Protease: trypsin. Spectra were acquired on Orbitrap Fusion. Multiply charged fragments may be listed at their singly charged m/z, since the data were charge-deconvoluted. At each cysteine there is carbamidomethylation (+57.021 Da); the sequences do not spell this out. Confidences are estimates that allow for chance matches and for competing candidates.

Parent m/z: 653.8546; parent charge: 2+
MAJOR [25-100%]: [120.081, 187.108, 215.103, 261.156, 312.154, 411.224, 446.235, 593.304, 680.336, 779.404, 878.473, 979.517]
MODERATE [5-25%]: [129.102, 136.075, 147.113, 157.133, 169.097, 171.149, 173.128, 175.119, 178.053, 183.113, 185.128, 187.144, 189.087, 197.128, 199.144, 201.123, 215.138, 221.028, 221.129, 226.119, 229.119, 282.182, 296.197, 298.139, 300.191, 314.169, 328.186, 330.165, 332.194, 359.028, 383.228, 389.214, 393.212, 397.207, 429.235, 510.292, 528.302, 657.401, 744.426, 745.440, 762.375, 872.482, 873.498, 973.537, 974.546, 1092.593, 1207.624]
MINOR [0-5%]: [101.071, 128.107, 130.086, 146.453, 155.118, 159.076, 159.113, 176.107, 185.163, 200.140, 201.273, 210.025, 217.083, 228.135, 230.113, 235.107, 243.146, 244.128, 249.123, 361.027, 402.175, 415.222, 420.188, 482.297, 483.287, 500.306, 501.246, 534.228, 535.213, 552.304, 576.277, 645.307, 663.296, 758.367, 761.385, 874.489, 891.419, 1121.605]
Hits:
* VDLTVVSFGGANK - 0.99
Modifications: none
Error: +1.4 ppm
Explained intensity: 73%
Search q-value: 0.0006
Observed mass: 1305.695 Da
Interpreted peaks: {"immonium F": 120.081, "y1-H2O": 129.102, "y1-NH3": 130.086, "y1": 147.113, "internal VV-CO": 171.149, "internal TV-CO": 173.128, "internal TV-H2O": 183.113, "a2": 187.108, "internal LT-CO": 187.144, "internal LT-H2O": 197.128, "internal VV": 199.144, "internal TV": 201.123, "b2": 215.103, "internal LT": 215.138, "internal DL": 229.119, "internal SF": 235.107, "y2-H2O": 243.146, "y2-NH3": 244.128, "y2": 261.156, "a3": 300.191, "internal DLT-H2O": 312.154, "b3": 328.186, "internal DLT": 330.165, "y3": 332.194, "y4": 389.214, "b4-H2O": 411.224, "b4": 429.235, "y5": 446.235, "a5": 500.306, "b5-H2O": 510.292, "b5": 528.302, "y6-NH3": 576.277, "y6": 593.304, "y7": 680.336, "y8-NH3": 762.375, "y8": 779.404, "y9": 878.473, "y10": 979.517, "y12": 1207.624}